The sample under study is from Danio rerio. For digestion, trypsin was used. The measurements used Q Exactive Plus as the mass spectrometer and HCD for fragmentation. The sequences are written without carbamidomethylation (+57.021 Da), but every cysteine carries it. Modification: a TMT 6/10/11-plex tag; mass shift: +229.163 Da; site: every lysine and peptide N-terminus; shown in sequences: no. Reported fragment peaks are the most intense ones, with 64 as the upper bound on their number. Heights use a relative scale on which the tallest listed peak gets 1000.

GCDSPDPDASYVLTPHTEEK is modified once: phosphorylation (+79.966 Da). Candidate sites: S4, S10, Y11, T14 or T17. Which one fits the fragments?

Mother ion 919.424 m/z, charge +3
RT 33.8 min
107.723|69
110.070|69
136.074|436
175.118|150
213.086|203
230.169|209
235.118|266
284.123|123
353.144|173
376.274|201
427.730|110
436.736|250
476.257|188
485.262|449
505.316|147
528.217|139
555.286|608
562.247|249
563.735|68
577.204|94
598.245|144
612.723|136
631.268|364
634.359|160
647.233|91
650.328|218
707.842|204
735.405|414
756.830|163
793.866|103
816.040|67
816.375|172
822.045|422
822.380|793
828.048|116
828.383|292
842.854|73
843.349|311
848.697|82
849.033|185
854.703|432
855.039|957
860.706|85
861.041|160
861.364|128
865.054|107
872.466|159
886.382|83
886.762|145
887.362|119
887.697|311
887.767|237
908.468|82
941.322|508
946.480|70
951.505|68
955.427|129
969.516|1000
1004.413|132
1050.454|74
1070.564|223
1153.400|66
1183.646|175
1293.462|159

Looking at y14^2 at 908.468, b6 at 941.322 and b8 at 1153.400, the match is with S4, not with S10. Localization to S4 is in line with y14^2 at 908.468, b6 at 941.322 and b8 at 1153.400; localization to Y11 is not. The assignment to S4 agrees with b6 at 941.322, y7 at 1070.564 and y8 at 1183.646, while the assignment to T14 does not. The modification sits at S4, so the peptide is GCDS[Phospho]PDPDASYVLTPHTEEK.

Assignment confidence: high, 99%
Assignments: 969.516 y6 | 941.322 b6 | 485.262 y6^2 | 136.074 imm(Y) | 735.405 y4 | 631.268 b4-H3PO4 | 843.349 b6-H3PO4 | 235.118 int PH | 436.736 y5^2 | 562.247 b3 | 1070.564 y7 | 230.169 intact tag | 213.086 int PD | 376.274 y1 | 476.257 y6-H2O^2 | 1183.646 y8 | 634.359 y3 | 872.466 y5 | 1293.462 b10-H2O | 505.316 y2 | 886.762 p-H3PO4^3 | 284.123 int PDA | 427.730 y5-H2O^2 | 908.468 y14^2 | 110.070 imm(H) | 951.505 y6-H2O | 1153.400 b8